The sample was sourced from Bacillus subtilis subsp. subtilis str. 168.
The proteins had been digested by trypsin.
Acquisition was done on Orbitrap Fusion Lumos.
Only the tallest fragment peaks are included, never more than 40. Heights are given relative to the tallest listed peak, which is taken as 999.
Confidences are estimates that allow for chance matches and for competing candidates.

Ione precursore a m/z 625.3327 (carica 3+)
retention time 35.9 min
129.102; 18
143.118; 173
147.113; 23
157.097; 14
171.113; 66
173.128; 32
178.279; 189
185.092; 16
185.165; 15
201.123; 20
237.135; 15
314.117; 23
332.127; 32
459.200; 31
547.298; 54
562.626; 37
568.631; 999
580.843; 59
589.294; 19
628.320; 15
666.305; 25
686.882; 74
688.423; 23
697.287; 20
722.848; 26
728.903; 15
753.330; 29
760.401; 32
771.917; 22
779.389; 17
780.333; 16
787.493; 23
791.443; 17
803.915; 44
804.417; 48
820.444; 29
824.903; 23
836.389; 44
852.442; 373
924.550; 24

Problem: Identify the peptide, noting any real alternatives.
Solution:
* AVPSM(+15.99)PDVHHVSLDLLK: almost certain

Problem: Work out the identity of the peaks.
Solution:
y15^3 568.63
y15^2 852.44
a2 143.12
y12^2 686.88
b2 171.11
y10^2 580.84
y14^2+i 804.42
y14^2 803.92
y13^2 760.40
int. PSM(+15.99) 332.13
y15-CH4SO^2 820.44
y8 924.55
int. PSM(+15.99)-H2O 314.12
y1 147.11
y6 688.42
y7 787.49
y14-CH4SO^2 771.92
y1-H2O 129.10